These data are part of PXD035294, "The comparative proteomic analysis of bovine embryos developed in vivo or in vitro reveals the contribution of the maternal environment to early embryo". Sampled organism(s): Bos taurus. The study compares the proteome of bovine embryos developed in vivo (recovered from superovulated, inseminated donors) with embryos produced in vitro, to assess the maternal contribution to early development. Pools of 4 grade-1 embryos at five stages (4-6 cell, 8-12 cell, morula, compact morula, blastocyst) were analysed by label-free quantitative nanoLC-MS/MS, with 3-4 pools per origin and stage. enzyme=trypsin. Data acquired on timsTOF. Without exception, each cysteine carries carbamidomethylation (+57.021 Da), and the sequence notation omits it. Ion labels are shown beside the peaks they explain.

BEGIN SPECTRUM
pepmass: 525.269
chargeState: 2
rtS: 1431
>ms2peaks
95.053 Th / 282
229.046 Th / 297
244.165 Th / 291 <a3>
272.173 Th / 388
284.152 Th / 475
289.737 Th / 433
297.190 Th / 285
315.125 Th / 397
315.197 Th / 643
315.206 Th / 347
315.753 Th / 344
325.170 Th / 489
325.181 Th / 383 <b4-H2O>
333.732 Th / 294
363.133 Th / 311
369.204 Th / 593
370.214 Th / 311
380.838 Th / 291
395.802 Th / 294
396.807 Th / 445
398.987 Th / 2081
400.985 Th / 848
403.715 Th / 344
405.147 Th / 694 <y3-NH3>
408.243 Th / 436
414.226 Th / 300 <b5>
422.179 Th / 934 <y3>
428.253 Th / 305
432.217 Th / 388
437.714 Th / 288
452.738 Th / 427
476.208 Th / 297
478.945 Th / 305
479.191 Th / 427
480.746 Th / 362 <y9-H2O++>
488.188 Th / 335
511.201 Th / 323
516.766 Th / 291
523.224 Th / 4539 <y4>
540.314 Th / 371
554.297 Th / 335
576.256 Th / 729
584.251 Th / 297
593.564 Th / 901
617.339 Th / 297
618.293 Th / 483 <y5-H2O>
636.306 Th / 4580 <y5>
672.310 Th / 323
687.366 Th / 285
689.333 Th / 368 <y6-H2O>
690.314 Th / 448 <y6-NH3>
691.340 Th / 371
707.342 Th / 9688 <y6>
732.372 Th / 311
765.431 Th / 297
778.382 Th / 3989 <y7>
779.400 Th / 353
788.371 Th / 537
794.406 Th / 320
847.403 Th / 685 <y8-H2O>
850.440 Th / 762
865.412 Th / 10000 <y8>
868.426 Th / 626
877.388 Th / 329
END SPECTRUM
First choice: ALSAALTCSR (high, 99%)
PTMs: only the fixed ones | Molecular formula: C42H76N14O15S | Theoretical neutral mass: 1048.5335 Da | Intensity explained: 64% | Bond coverage: 6 of 9 | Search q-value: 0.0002 | Protein's organism: Bos taurus | Observed mass: 1048.523 Da | Order not shown by the fragments: A1-L2, C8-R10